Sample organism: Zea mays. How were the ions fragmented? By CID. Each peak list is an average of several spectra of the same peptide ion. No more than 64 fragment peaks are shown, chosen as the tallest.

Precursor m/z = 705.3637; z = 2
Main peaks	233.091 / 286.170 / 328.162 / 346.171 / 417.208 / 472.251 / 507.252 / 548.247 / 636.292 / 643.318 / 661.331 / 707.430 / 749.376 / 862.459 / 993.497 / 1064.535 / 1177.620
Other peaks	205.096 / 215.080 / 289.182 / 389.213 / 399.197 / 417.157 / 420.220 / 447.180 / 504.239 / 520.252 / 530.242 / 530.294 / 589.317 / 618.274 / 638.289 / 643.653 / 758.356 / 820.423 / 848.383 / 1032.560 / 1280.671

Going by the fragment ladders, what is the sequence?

The neutral mass is 1408.713 Da for the 2+ precursor at m/z 705.3637.

Here is the y series, read from the C-terminus and starting from water plus a proton (19.018):
y(n) 289.182: +270.164 = unidentified residues
y(n) 420.220: +131.038 = M
y(n) 507.252: +87.032 = S
y(n) 636.292: +129.040 = E
y(n) 749.376: +113.084 = L/I
y(n) 862.459: +113.083 = L/I
y(n) 993.497: +131.038 = M
y(n) 1064.535: +71.038 = A
y(n) 1177.620: +113.085 = L/I
The last y ion falls 232.10 short of MH+, which corresponds to possibly M + T

Series: b; read from: N-terminus; start: a proton (1.007):
b2 233.091: +232.084 = possibly M + T
b3 346.171: +113.080 = L/I
b4 417.208: +71.037 = A
b5 548.247: +131.039 = M
b6 661.331: +113.084 = L/I

From these steps alone: {232.084}LAMLLESM{270.164}. Leu and Ile weigh the same, so both are written L.

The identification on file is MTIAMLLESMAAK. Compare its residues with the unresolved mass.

MT accounts for the 232.084 gap (calc. 232.088).
AAK accounts for the 270.164 gap (calc. 270.169).
The peptide's calculated mass is 1408.713 Da.

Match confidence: 0.99
Interpreted peaks: 205.10 [a2] | 215.08 [b2-H2O] | 233.09 [b2] | 286.17 [int TIA] | 289.18 [y3] | 328.16 [b3-H2O] | 346.17 [b3] | 389.21 [a4] | 399.20 [b4-H2O] | 417.21 [b4] | 420.22 [y4] | 507.25 [y5] | 520.25 [a5] | 530.24 [b5-H2O] | 548.25 [b5] | 589.32 [y11²⁺] | 618.27 [y6-H2O] | 636.29 [y6] | 643.32 [b6-H2O] | 661.33 [b6] | 749.38 [y7] | 862.46 [y8] | 993.50 [y9] | 1064.54 [y10] | 1177.62 [y11]